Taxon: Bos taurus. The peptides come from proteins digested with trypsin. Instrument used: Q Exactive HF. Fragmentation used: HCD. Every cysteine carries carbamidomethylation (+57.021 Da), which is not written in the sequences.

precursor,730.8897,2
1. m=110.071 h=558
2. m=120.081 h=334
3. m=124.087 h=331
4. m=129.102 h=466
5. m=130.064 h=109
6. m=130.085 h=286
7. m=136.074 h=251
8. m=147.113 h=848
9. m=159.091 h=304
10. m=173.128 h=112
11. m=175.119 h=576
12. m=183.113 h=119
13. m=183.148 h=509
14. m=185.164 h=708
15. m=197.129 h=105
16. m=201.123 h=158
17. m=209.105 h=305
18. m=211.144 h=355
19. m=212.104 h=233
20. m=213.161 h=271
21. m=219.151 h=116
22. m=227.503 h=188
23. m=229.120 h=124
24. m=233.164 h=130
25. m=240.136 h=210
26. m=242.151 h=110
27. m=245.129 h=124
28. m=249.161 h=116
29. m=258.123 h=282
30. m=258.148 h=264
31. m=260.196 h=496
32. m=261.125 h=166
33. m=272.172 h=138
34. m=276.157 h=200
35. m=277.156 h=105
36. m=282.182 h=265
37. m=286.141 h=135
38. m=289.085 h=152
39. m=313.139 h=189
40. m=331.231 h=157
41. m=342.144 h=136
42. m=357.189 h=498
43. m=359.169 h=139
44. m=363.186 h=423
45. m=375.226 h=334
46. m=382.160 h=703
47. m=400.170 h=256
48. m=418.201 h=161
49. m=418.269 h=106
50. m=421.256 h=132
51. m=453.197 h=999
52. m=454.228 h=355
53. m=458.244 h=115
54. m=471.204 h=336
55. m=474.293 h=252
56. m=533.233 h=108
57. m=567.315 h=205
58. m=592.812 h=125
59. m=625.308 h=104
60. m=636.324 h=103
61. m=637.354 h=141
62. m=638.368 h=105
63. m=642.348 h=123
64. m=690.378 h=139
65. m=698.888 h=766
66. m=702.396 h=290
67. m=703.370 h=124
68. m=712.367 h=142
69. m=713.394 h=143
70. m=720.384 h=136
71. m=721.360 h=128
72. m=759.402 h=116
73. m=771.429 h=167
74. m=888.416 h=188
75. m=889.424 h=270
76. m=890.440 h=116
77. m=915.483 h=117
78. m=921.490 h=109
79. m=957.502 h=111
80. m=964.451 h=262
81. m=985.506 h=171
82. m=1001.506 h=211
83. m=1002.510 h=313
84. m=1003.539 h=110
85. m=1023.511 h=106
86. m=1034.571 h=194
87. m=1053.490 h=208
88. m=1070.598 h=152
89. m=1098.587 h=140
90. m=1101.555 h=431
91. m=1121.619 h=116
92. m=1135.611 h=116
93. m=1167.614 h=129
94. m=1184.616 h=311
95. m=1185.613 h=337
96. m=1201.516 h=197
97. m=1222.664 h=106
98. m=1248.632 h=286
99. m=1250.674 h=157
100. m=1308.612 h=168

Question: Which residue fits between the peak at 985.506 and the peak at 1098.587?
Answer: For a gap of 113.081, the match is leucine or isoleucine (L/I), with residue mass 113.084.

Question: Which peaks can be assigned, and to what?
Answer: 129.102: y1-H2O, 130.085: y1-NH3, 147.113: y1, 159.091: imm W, 185.164: a2, 213.161: b2, 258.148: y2-H2O, 276.157: y2, 363.186: y3, 698.888: parent-CH4SO^2+, 759.402: y6, 985.506: b7, 1070.598: a8, 1098.587: b8, 1121.619: b9-CH4SO, 1167.614: b9-H2O, 1184.616: y9-CH4SO, 1185.613: b9, 1248.632: y9, 1250.674: b10-CH4SO

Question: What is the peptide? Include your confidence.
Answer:
- LVM[+15.9949]WRPWISEK (0.99)

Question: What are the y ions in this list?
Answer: y1, y2, y3, y6 and y9.